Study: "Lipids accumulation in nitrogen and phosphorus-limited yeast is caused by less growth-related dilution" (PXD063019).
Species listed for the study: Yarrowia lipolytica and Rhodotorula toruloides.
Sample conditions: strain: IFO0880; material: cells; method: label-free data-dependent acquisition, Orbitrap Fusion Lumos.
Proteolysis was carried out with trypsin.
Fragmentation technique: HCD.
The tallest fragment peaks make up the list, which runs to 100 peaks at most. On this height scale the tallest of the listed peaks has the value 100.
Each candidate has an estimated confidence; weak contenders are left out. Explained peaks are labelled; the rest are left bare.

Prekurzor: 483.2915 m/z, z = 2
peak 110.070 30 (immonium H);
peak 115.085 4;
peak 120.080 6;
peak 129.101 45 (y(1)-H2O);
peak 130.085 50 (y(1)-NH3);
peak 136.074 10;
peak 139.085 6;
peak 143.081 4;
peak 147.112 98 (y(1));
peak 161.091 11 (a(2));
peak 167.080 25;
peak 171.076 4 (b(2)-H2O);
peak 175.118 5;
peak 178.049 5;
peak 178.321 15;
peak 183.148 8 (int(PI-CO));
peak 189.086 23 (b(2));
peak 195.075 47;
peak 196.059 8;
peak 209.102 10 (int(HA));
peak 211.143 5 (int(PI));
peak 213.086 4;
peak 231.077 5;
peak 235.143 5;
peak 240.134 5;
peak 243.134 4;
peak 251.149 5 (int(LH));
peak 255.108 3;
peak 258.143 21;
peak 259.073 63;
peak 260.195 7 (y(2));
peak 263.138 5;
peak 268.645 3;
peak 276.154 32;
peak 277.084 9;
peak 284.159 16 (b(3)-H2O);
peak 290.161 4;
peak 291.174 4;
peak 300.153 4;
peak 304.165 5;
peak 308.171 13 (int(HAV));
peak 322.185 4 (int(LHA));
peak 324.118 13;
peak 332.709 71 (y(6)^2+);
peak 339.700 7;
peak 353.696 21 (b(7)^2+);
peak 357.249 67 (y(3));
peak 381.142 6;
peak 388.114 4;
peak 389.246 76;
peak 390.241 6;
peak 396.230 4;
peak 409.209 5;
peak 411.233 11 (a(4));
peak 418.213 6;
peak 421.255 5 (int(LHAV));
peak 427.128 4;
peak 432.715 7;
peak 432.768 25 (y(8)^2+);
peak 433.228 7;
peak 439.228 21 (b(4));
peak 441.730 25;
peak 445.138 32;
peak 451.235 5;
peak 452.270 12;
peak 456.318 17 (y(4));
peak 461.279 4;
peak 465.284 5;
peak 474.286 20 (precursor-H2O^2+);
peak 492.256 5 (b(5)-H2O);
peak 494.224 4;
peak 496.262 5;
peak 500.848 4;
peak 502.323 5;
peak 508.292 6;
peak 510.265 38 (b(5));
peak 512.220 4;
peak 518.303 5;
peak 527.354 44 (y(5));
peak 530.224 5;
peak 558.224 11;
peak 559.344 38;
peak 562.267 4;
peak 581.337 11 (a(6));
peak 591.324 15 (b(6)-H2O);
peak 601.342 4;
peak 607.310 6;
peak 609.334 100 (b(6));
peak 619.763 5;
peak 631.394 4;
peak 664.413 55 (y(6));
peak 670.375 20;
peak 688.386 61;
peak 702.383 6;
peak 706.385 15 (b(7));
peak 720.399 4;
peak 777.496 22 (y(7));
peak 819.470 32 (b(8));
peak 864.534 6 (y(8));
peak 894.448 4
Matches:
1) TSLHAVPIK	99%
Modified residues: none
Error: -2.2 ppm
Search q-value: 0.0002
Protein's organism: Rhodotorula toruloides
Measured neutral mass: 964.568 Da